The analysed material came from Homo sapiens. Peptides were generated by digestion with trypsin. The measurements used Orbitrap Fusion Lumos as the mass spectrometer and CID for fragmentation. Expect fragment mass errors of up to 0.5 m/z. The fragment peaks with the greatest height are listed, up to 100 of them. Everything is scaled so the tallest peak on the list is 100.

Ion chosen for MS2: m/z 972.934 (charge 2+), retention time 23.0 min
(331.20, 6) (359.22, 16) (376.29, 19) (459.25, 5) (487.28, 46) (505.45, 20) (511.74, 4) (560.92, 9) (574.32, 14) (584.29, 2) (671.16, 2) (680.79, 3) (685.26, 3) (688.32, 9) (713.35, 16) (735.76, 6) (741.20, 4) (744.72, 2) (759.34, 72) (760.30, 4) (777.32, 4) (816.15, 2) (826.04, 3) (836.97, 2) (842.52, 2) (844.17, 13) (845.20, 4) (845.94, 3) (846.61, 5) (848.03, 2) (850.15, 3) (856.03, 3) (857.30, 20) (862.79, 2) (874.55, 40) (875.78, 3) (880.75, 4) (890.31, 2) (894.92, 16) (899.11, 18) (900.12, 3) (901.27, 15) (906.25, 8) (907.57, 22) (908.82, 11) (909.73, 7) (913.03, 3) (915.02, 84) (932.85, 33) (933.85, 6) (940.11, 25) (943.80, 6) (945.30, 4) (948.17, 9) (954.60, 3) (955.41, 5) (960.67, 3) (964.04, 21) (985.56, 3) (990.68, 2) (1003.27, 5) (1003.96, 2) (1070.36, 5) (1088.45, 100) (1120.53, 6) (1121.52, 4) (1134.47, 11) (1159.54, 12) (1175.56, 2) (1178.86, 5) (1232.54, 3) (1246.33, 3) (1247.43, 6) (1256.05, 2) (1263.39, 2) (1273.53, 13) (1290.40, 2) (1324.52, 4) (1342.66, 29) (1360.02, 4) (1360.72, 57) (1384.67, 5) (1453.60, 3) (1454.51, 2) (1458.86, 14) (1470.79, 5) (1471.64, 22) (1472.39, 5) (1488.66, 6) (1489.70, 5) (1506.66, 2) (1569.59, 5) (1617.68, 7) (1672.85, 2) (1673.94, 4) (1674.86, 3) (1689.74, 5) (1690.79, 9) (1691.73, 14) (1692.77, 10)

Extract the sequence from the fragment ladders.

Taking the precursor at m/z 972.934 with its charge of 2+, we get a neutral mass of 1943.853 Da.

With water plus a proton (19.018) as the starting point, the y ladder from the C-terminus reads:
y1 376.29: +357.27 = K(+229.16)
y2 505.45: +129.16 = E
y ion 857.30: +351.85 = residues left unassigned
y ion 1232.54: +375.24 = residues left unassigned
Difference between MH+ and the last y ion: 712.32 = residues left unassigned

The b ions, taken from the N-terminus, build up from a proton (1.007):
b1 359.22: +358.21 = E with the terminal +229.16
b2 487.28: +128.06 = Q
b3 584.29: +97.01 = P
b4 713.35: +129.06 = E
b ion 1088.45: +375.10 = residues left unassigned
b ion 1159.54: +71.09 = A
b ion 1273.53: +113.99 = N
The gap from the last b ion to the whole peptide (MH+, less water) is 653.32, which corresponds to residues left unassigned

Between the cleavages of b 1273.53 and y 505.45, by the precursor mass: 166.89 = residues left unassigned

Together the steps give (+229.16)-EQPE<375.10>AN<166.89>EK(+229.16), with each open stretch written as its mass.

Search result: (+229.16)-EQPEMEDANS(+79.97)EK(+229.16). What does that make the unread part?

375.10 = MED (calculated 375.110)
166.89 = S(+79.97) (calculated 166.998)
The peptide's calculated mass is 1943.859 Da.

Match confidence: 99%
Assigned peaks: a1 (331.20) | b1 (359.22) | y1 (376.29) | a2 (459.25) | b2 (487.28) | y2 (505.45) | y3-H3PO4 (574.32) | b3 (584.29) | y10-H3PO4^2 (680.79) | y4-H3PO4 (688.32) | b4 (713.35) | y5-H3PO4 (759.34) | y5-H3PO4+i (760.30) | y5 (857.30) | y6-H3PO4 (874.55) | p-H2O^2 (964.04) | b7 (1088.45) | y8-H3PO4 (1134.47) | b8 (1159.54) | y8 (1232.54) | b9 (1273.53) | b10-H3PO4 (1342.66) | y10-H3PO4 (1360.72) | b11-H3PO4 (1471.64) | y11-H3PO4 (1488.66) | y11-H3PO4+i (1489.70)